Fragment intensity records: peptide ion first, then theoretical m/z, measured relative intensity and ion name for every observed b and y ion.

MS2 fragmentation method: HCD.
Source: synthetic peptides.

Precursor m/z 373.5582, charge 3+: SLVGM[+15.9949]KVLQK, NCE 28
147.113 40 y1+
201.123 43 b2+
275.171 10 y2+
308.213 3 y5++
381.731 17 y6++
388.255 18 y3+
410.241 78 y7++
459.776 100 y8++
487.324 18 y4+
516.318 4 y9++
615.419 26 y5+
632.344 1 b6+
762.454 5 y6+
819.476 27 y7+

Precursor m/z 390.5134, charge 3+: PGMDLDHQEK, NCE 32
147.113 89 y1+
155.081 82 b2+
271.140 35 y4++
276.155 14 y2+
328.654 22 y5++
383.663 20 b7++
385.196 48 y6++
401.149 100 b4+
404.214 37 y3+
442.709 52 y7++
447.692 19 b8++
508.229 36 y8++
536.740 91 y9++
541.273 85 y4+
629.260 26 b6+
656.300 71 y5+
769.384 49 y6+
884.411 88 y7+

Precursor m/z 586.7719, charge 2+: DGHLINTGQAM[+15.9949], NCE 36
166.053 100 y1+
237.090 74 y2+
310.115 56 b3+
325.666 1 b6++
365.149 2 y3+
376.190 3 b7++
404.701 5 b8++
422.170 2 y4+
423.199 56 b4+
468.730 2 b9++
504.249 2 b10++
523.218 2 y5+
536.283 29 b5+
637.261 1 y6+
650.326 12 b6+
751.373 7 b7+
808.395 7 b8+
936.453 9 b9+
1007.490 4 b10+

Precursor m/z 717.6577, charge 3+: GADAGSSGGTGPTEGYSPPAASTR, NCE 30
129.066 6 b2+
175.119 5 y1+
244.093 21 b3+
301.666 20 y6++
315.130 7 b4+
350.193 80 y7++
363.199 4 y3+
372.151 8 b5+
393.709 8 y8++
434.236 4 y4+
459.183 4 b6+
505.273 7 y5+
546.215 2 b7+
602.326 52 y6+
660.258 2 b9+
695.833 2 y14++
699.378 100 y7+
761.306 3 b10+
786.410 47 y8+
803.379 4 y17++
818.328 4 b11+
949.474 10 y9+
954.440 3 y21++
1006.495 20 y10+
1016.428 3 b13+
1135.538 4 y11+
1202.492 7 b15+
1365.555 2 b16+

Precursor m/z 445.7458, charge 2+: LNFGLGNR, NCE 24
175.119 3 y1+
228.134 64 b2+
230.137 1 y4++
289.162 2 y2+
332.182 8 y6++
346.183 42 y3+
375.203 6 b3+
389.204 3 y7++
432.224 3 b4+
459.267 21 y4+
516.289 65 y5+
545.308 1 b5+
663.357 100 y6+
777.400 26 y7+

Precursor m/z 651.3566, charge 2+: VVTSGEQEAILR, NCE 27
175.119 6 y1+
199.144 47 b2+
288.203 11 y2+
300.192 11 b3+
365.216 1 y6++
387.224 2 b4+
401.287 6 y3+
444.245 1 b5+
458.248 2 y8++
472.324 9 y4+
501.764 6 y9++
552.288 48 y10++
573.288 2 b6+
601.367 10 y5+
601.822 7 y11++
701.346 1 b7+
729.425 18 y6+
830.389 1 b8+
858.468 12 y7+
901.426 1 b9+
915.489 42 y8+
1002.521 42 y9+
1014.510 1 b10+
1103.569 100 y10+
1202.638 3 y11+

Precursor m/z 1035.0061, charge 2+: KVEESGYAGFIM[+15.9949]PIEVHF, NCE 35
166.086 2 y1+
228.171 6 b2+
303.145 100 y2+
357.213 8 b3+
402.214 18 y3+
486.256 7 b4+
531.256 13 y4+
534.753 2 b10++
573.288 4 b5+
591.295 3 b11++
630.309 3 b6+
644.340 2 y5+
664.813 3 b12++
741.393 34 y6+
793.373 9 b7+
864.410 10 b8+
888.428 8 y7+
921.424 8 y16++
921.431 8 b9+
1001.512 3 y8+
1068.500 13 b10+
1181.584 12 b11+
1205.602 4 y10+
1276.639 2 y11+
1328.619 8 b12+

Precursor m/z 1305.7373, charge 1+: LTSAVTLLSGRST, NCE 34
215.139 50 b2+
373.208 77 b4+
472.277 65 b5+
507.252 49 y5+
573.324 64 b6+
799.492 51 b8+
1099.647 100 b11+
1186.679 46 b12+

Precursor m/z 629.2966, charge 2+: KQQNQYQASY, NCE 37
182.081 100 y1+
257.161 8 b2+
269.113 60 y2+
314.164 7 b5++
385.219 13 b3+
495.244 3 b8++
499.262 7 b4+
627.321 30 b5+
790.384 19 b6+
918.443 7 b7+
989.480 5 b8+